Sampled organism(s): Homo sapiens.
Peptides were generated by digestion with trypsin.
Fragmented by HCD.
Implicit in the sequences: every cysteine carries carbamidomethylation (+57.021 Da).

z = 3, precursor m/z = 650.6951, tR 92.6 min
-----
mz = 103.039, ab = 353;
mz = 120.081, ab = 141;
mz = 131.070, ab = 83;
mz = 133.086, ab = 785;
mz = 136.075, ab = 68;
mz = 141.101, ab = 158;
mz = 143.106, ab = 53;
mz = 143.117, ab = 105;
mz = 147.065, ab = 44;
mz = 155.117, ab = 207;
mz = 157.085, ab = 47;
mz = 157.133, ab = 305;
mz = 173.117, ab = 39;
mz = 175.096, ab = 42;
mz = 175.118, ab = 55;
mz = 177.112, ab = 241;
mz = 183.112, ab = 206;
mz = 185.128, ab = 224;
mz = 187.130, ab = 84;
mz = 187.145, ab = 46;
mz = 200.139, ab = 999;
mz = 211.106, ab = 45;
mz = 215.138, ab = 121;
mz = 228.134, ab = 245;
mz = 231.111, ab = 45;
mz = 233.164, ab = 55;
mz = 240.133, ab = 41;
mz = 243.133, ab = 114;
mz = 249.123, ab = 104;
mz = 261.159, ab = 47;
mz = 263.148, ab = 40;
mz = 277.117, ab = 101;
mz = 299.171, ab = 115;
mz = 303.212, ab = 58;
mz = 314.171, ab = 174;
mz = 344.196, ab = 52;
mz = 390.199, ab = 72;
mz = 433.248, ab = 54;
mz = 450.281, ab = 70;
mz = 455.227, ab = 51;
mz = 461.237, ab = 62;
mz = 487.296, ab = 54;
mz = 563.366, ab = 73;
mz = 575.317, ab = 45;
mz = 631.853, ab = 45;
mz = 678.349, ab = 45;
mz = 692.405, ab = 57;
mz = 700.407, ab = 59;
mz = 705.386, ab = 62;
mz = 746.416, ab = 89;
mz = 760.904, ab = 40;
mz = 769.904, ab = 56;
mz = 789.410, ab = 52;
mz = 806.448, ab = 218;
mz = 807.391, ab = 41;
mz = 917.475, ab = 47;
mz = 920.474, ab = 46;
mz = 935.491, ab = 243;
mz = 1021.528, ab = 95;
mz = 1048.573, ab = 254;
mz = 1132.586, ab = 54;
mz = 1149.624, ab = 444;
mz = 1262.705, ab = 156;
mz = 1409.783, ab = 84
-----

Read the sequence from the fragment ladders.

Precursor at m/z 650.6951 and 3+, hence neutral mass 1949.063 Da.

For the y series, read from the C-terminus and start from water plus a proton (19.018):
y2 303.212: +284.194 = a gap consistent with K + R
y3 450.281: +147.069 = F
y4 563.366: +113.085 = L/I
y5 692.405: +129.039 = E
y6 806.448: +114.043 = N
y7 935.491: +129.043 = E
y8 1048.573: +113.082 = L/I
y9 1149.624: +101.051 = T
y10 1262.705: +113.081 = L/I
y11 1409.783: +147.078 = F
Final y -> MH+: 540.29 = an unassigned stretch

b ions read from the N-terminal end; the starting point is a proton (1.007):
b2 228.134: +227.127 = a gap consistent with A + R, or L/I + N, or Q + V
b3 299.171: +71.037 = A

Between the cleavages of b 299.171 and y 1409.783, by the precursor mass: 242.12 = a gap consistent with E + L/I, or K + N

These steps get as far as [227.127 Da]A[242.12 Da]FLTLENELF[284.194 Da], leaving the gaps open. Each L may be isoleucine.

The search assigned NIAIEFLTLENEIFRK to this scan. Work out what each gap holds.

Gap 227.127 -> NI (227.127)
Gap 242.12 -> IE (242.127)
Gap 284.194 -> RK (284.196)
Calculated mass 1949.062 Da; observed 1949.063 Da.

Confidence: almost certain, 99%
Assignments: 120.08 -> immonium F, 157.13 -> int IA-CO, 185.13 -> int IA, 187.15 -> int LT-CO, 200.14 -> a2+, 211.11 -> b2-NH3+, 215.14 -> int LT, 228.13 -> b2+, 233.16 -> int FL-CO, 243.13 -> int IE, 249.12 -> int EF-CO, 261.16 -> int FL, 277.12 -> int EF, 299.17 -> b3+, 303.21 -> y2+, 314.17 -> int AIE, 390.20 -> int IEF, 450.28 -> y3+, 461.24 -> int AIEF, 563.37 -> y4+, 575.32 -> y9++, 631.85 -> y10++, 692.41 -> y5+, 705.39 -> y11++, 760.90 -> y12-H2O++, 769.90 -> y12++, 806.45 -> y6+, 917.48 -> y7-H2O+, 935.49 -> y7+, 1048.57 -> y8+, 1132.59 -> y9-NH3+, 1149.62 -> y9+, 1262.71 -> y10+, 1409.78 -> y11+